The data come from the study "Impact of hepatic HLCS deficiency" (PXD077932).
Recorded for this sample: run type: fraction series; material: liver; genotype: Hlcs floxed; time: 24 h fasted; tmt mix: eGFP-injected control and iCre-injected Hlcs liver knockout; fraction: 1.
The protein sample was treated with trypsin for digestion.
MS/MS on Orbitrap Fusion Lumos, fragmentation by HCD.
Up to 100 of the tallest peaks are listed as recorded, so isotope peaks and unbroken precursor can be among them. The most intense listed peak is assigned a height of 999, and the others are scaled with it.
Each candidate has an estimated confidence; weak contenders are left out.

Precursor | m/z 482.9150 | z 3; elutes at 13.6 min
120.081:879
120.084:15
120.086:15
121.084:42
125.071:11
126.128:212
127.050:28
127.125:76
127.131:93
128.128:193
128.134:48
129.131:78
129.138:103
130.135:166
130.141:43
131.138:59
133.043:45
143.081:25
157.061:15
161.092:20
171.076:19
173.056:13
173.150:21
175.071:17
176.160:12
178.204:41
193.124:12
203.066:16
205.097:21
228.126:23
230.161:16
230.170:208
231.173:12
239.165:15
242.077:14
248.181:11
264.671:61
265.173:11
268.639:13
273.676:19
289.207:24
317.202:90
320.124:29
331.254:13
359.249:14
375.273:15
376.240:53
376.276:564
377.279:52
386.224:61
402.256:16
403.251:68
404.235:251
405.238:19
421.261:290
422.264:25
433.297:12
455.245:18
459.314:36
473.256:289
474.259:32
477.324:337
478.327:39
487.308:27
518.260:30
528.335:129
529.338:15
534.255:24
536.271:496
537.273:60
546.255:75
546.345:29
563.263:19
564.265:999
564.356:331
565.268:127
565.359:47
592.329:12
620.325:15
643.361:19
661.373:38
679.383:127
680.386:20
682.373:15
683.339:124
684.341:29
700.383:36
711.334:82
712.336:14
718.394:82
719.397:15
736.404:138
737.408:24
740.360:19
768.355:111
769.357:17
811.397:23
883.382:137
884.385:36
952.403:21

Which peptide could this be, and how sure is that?
(+229.16)-SSC(+57.02)FGDSTK(+229.16) (prob. 99%)

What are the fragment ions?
[(564.27, "b3"), (120.08, "imm. F"), (376.28, "y1"), (536.27, "a3"), (477.32, "y2"), (564.36, "y3"), (404.24, "b2"), (126.13, "reporter"), (230.17, "tag ion"), (128.13, "reporter"), (130.14, "reporter"), (736.40, "y5"), (883.38, "b6"), (679.38, "y4"), (565.27, "b3 isotope"), (683.34, "a4"), (768.36, "b5"), (129.14, "reporter"), (127.13, "reporter"), (317.20, "b1"), (718.39, "y5-18"), (711.33, "b4"), (129.13, "reporter"), (127.13, "reporter"), (546.26, "b3-18"), (386.22, "b2-18"), (537.27, "a3 isotope"), (131.14, "reporter"), (376.24, "a2"), (377.28, "y1 isotope"), (128.13, "reporter"), (565.36, "y3 isotope"), (133.04, "imm. C(cam)"), (130.14, "reporter"), (121.08, "imm. F isotope"), (478.33, "y2 isotope"), (661.37, "y4-18"), (884.39, "b6 isotope"), (459.31, "y2-18"), (546.35, "y3-18"), (320.12, "int. FGD"), (684.34, "a4 isotope"), (289.21, "a1"), (737.41, "y5 isotope"), (952.40, "b7-18"), (205.10, "int. FG"), (680.39, "y4 isotope"), (405.24, "b2 isotope"), (273.68, "y3-18^2"), (740.36, "a5"), (175.07, "int. DS-28"), (769.36, "b5 isotope"), (203.07, "int. DS"), (230.16, "y2-18^2"), (719.40, "y5-18 isotope"), (239.17, "y2^2"), (359.25, "y1-17"), (712.34, "b4 isotope"), (173.06, "int. GD"), (231.17, "tag ion isotope")]

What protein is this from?
Selenium-binding protein 2 (Selenbp2, Q63836), residues 81 to 89 (not unique: other genes encoding it, 1).